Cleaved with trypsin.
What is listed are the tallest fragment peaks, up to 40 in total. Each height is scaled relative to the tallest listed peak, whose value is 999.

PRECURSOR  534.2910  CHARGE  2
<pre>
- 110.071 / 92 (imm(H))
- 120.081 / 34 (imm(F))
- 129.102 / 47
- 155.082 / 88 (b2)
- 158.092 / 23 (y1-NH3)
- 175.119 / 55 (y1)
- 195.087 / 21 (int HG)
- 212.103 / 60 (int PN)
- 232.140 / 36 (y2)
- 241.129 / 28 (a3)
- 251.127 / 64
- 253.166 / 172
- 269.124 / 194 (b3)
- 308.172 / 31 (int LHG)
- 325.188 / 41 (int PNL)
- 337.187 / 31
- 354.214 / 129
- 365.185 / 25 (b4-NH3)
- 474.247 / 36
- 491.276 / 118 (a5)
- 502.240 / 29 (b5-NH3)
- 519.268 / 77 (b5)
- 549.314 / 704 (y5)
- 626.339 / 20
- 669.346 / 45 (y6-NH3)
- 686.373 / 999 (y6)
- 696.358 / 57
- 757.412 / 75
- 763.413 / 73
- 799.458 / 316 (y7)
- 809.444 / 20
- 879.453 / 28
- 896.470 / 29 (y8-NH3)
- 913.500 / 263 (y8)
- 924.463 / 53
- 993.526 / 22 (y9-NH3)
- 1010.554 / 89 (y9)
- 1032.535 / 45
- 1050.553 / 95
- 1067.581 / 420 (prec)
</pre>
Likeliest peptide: GPNLHGIFGR - 95% or GPNLHGLFGR - 5%
Mods: none; Molecular formula: C48H74N16O12; Calculated mass: 1066.5672 Da; Precursor mass error: +0.2 ppm; Bond coverage: 7 of 9; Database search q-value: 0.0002; Stretches of unproven order: G6-F8